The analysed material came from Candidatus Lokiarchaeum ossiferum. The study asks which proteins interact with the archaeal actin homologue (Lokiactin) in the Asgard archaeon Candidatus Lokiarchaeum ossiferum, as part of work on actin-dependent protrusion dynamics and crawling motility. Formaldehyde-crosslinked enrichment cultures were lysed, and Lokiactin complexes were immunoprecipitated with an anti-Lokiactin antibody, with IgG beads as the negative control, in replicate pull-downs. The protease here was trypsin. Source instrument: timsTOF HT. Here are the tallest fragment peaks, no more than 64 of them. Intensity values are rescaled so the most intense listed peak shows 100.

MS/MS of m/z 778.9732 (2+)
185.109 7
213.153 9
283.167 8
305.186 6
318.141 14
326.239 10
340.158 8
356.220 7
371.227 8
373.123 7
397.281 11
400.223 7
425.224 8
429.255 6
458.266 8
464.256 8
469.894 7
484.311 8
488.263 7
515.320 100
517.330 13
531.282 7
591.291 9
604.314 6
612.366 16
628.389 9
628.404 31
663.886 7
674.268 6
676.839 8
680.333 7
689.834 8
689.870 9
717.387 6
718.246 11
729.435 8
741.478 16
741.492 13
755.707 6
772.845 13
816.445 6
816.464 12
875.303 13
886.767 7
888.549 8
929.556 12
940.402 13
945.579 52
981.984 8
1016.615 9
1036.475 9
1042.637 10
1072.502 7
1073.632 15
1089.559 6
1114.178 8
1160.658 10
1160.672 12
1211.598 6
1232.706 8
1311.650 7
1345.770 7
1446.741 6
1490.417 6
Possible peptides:
#1 VLIASGAGFLIPITGK (0.99)
Theoretical neutral mass: 1555.9338 Da
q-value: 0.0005
Protein: formate--tetrahydrofolate ligase (NEF87_001147, A0ABY6HPN8)
Protein positions: 513-528
Protein's organism: Candidatus Lokiarchaeum
Observed mass: 1555.932 Da
Stretches of unproven order: P12-I13, T14-K16
Peaks accounted for: 305.186: y3, 515.320: y5, 628.404: y6, 741.492: y7, 888.549: y8, 945.579: y9, 1016.615: y10, 1073.632: y11, 1160.672: y12, 729.435: y15 2+, 326.239: b3, 397.281: b4, 484.311: b5, 612.366: b7, 816.464: b9, 929.556: b10, 1042.637: b11, 663.886: y14-H2O 2+